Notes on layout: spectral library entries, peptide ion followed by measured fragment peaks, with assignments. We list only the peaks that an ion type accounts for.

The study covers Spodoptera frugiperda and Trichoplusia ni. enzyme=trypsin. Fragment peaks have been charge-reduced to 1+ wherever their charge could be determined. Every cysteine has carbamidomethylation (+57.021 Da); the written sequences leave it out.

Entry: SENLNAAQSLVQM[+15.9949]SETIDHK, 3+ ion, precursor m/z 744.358
[110.072:0.68] <Imm-H>
[129.103:0.29] <y1-18>
[130.087:0.18] <y1-17>
[147.113:0.38] <y1>
[189.087:0.91] <a2>
[199.072:0.12] <b2-18>
[200.103:0.13] <y3^2>
[217.082:1.00] <b2>
[257.125:0.15] <int NAA>
[266.162:0.21] <y2-18>
[284.172:0.57] <y2>
[331.125:0.62] <b3>
[399.198:0.24] <y3>
[444.210:0.10] <b4>
[613.336:0.16] <y5>
[829.406:0.25] <y7>
[912.445:0.15] <y8-64>
[976.440:0.18] <y8>
[1040.502:0.12] <y9-64>
[1087.478:0.29] <y9-17>
[1104.504:0.17] <y9>
[1139.572:0.18] <y10-64>
[1203.570:0.29] <y10>
[1339.685:0.12] <y12-64>
[1403.686:0.20] <y12>
Posterior probability: 99%

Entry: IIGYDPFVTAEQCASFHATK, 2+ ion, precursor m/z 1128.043
[110.071:0.09] <Imm-H>
[120.081:0.17] <Imm-F>
[129.102:0.04] <y1-18>
[136.076:0.15] <Imm-Y>
[147.113:0.06] <y1>
[171.113:0.04] <int IG>
[183.112:0.06] <int VT-18>
[193.097:0.10] <int GY-28>
[199.180:1.00] <a2>
[201.123:0.05] <int VT>
[209.103:0.10] <int HA>
[213.087:0.05] <int DP>
[217.133:0.30] <int PF-28>
[221.092:0.07] <int GY>
[227.175:0.48] <b2>
[245.128:0.52] <int PF>
[248.161:0.07] <y2>
[279.097:0.04] <int YD>
[284.197:0.36] <b3>
[319.197:0.15] <y3>
[334.176:0.05] <int IGY>
[336.118:0.17] <int GYD>
[344.196:0.32] <int PFV>
[360.156:0.20] <int DPF>
[438.245:0.06] <y4-18>
[443.204:0.04] <int ASFH>
[445.244:0.08] <int PFVT>
[449.203:0.27] <int IGYD>
[456.256:0.23] <y4>
[459.227:0.06] <int DPFV>
[562.288:0.12] <b5>
[603.323:0.12] <y5>
[645.324:0.04] <int PFVTAE>
[690.357:0.17] <y6>
[761.394:0.12] <y7>
[921.422:0.17] <y8>
[1049.479:0.14] <y9>
[1160.508:0.08] <y10-18>
[1178.526:0.21] <y10>
[1249.561:0.31] <y11>
[1332.599:0.12] <y12-18>
[1350.609:0.71] <y12>
[1449.680:0.24] <y13>
[1675.785:0.09] <y15-18>
[1693.797:0.54] <y15>
Posterior probability: 99%

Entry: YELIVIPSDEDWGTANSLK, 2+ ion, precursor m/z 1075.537
[129.103:0.08] <y1-18>
[130.086:0.06] <y1-17>
[136.076:0.20] <Imm-Y>
[147.113:0.09] <y1>
[185.165:0.06] <int IV-28>
[199.181:0.11] <int LI-28>
[213.160:0.13] <int IV>
[227.175:0.16] <int LI>
[243.134:0.09] <int EL>
[265.119:0.16] <a2>
[293.113:1.00] <b2>
[326.244:0.14] <int LIV>
[356.218:0.14] <int ELI>
[406.198:0.99] <b3>
[429.163:0.04] <int PSDE>
[455.287:0.11] <int ELIV>
[461.271:0.05] <y4>
[491.287:0.17] <a4>
[519.282:0.36] <b4>
[532.310:0.08] <y5>
[544.189:0.13] <int PSDED>
[590.360:0.10] <a5>
[618.351:0.19] <b5>
[633.357:0.08] <y6>
[690.378:0.19] <y7>
[876.458:0.29] <y8>
[991.486:0.07] <y9>
[1120.526:0.08] <y10>
[1401.635:0.05] <y13-18>
[1419.639:0.98] <y13>
[1515.685:0.04] <y14-17>
[1532.722:0.16] <y14>
[1631.794:0.10] <y15>
Posterior probability: 99%